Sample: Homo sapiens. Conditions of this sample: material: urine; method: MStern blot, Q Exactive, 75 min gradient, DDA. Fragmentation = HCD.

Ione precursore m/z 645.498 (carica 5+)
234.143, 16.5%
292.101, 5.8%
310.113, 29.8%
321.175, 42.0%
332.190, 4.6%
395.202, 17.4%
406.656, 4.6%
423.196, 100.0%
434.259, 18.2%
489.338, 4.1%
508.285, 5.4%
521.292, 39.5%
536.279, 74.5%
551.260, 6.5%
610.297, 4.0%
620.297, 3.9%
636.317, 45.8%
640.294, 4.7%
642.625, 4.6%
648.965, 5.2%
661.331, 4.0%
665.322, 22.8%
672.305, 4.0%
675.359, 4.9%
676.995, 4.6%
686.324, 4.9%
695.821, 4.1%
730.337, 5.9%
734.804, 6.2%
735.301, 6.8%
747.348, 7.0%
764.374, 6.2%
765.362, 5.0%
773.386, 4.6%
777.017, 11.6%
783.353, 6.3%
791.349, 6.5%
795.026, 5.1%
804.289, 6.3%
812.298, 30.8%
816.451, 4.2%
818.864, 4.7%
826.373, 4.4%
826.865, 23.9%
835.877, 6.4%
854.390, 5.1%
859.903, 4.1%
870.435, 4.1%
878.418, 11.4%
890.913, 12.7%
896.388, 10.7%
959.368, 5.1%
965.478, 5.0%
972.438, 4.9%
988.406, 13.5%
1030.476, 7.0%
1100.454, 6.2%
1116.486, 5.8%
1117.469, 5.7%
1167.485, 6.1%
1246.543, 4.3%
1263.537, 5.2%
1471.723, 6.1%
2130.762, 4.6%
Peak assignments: 234.143 = y2 | 321.175 = y3 | 434.259 = y4 | 521.292 = y5 | 636.317 = y6 | 764.374 = y7 | 878.418 = y8 | 1167.485 = y10 | 310.113 = b3 | 423.196 = b4 | 536.279 = b5 | 665.322 = b6 | 896.388 = b8 | 734.804 = b13^2 | 791.349 = b14^2 | 826.865 = b15^2 | 890.913 = b16^2 | 972.438 = b17^2 | 686.324 = b18^3 | 747.348 = y7-NH3 | 1263.537 = y11-NH3 | 292.101 = b3-H2O | 395.202 = a4 | 508.285 = a5 | 735.301 = b13^2 M+1
Top hit: HGDLLEC(cam)ADDRADLAKYIC(cam)ENQDSISSK - 99%
PTMs: carbamidomethylation on C7 and carbamidomethylation on C19
Chemical formula: C132H211N39O51S2
Monoisotopic mass: 3222.4558 Da
Share of listed intensity explained: 69%
Bonds covered: 18 of 27
Source protein: Albumin (ALB, P02768)
Residues the ladder does not order: H1-D3, C7-A8, D9-D13, C19-E20, S27-K28